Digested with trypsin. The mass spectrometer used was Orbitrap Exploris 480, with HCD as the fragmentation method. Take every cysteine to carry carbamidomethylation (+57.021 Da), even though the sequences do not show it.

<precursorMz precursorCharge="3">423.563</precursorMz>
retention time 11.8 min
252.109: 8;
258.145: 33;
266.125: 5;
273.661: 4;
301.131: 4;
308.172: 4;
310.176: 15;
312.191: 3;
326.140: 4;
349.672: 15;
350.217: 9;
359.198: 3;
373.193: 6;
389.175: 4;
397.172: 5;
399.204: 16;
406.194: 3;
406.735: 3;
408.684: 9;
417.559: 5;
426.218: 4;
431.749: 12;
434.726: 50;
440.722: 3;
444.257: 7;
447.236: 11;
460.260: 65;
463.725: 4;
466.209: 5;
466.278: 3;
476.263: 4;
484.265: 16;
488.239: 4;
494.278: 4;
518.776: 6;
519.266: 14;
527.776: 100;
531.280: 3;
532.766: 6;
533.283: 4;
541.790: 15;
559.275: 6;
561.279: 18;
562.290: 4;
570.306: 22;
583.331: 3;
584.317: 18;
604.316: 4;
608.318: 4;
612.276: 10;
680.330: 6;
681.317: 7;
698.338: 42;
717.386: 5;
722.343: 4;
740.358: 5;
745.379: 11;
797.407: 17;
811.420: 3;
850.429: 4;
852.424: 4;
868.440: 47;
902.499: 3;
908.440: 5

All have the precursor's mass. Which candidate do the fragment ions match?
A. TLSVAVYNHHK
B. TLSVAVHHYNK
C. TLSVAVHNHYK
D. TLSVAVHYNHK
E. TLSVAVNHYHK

The answer is C. Ion types: b and y; matched: 9 for A, 10 for B, 12 for C, 10 for D and 10 for E.

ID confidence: almost certain
Fragment matches:
527.776 y9^2
434.726 y7^2
868.440 y7
698.338 y5
258.145 SVA internal
561.279 y4
584.317 y10^2
797.407 y6
399.204 y6^2
484.265 y8^2
310.176 y2
349.672 y5^2
519.266 y9-NH3^2
447.236 y3
252.109 HN internal
681.317 y5-NH3
417.559 p-H2O^3
301.131 HY internal
488.239 VHNH internal
308.172 AVH internal